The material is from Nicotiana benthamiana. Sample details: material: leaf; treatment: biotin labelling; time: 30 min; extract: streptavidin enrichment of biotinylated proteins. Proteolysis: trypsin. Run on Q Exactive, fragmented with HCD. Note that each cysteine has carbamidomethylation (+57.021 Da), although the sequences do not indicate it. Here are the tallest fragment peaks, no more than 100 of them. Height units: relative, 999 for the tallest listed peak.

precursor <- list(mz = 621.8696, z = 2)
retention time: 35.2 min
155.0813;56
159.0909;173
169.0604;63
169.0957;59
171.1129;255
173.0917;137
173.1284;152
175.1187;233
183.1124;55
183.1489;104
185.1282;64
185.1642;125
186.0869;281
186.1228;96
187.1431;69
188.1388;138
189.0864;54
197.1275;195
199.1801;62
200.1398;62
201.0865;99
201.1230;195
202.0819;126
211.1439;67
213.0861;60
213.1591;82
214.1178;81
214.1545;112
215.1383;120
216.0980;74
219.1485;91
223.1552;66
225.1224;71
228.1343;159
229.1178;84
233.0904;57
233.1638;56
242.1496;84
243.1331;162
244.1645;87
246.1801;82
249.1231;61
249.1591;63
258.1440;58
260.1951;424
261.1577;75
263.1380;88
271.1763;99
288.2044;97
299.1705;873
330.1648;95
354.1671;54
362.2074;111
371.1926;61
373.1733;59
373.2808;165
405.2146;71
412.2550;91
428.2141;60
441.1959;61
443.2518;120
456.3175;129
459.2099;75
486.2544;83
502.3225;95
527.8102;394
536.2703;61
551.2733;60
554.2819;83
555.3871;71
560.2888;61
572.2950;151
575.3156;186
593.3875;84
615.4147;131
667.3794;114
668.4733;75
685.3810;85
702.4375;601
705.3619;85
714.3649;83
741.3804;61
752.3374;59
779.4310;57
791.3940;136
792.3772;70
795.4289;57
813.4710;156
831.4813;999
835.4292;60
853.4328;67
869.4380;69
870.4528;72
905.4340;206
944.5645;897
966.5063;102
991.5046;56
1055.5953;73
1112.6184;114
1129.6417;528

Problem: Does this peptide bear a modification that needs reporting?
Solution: No, none to report.

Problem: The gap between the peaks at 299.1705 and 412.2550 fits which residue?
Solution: The spacing comes out at 113.0845. That corresponds to leucine or isoleucine (L/I), residue mass 113.0841.

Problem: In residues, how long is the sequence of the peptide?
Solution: Its length is 11 residues.

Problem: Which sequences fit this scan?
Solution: LGQLESLEILK (near certain)

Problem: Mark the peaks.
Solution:
ion	m/z
b2	171.1129
int. SL-CO	173.1284
int. SL-H2O	183.1124
int. GQ	186.0869
int. SL	201.1230
int. QL-CO	214.1545
int. LE-CO	215.1383
int. LE-H2O	225.1224
int. QL	242.1496
int. LE	243.1331
y2	260.1951
a3	271.1763
b3	299.1705
int. LES	330.1648
int. QLE	371.1926
y3	373.2808
b4	412.2550
int. GQLE	428.2141
int. LESL	443.2518
int. ESLE	459.2099
y4	502.3225
y9-H2O^2	527.8102
y6	702.4375
y7-H2O	813.4710
y7	831.4813
b8-NH3	853.4328
b8	870.4528
y8	944.5645
b9-NH3	966.5063
y9-NH3	1055.5953
y10-NH3	1112.6184
y10	1129.6417

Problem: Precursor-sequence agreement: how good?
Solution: The calculated value is m/z 621.8688, and the resulting error is +1.2 ppm.

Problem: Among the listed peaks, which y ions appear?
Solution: y2, y3, y4, y6, y7, y8 and y10.

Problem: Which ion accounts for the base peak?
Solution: m/z 831.4813 is y7: the last 7 residues (ESLEILK), charge 1+.

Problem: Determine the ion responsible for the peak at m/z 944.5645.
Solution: Assignment for m/z 944.5645: y8, i.e. the last 8 residues (LESLEILK), charge 1+.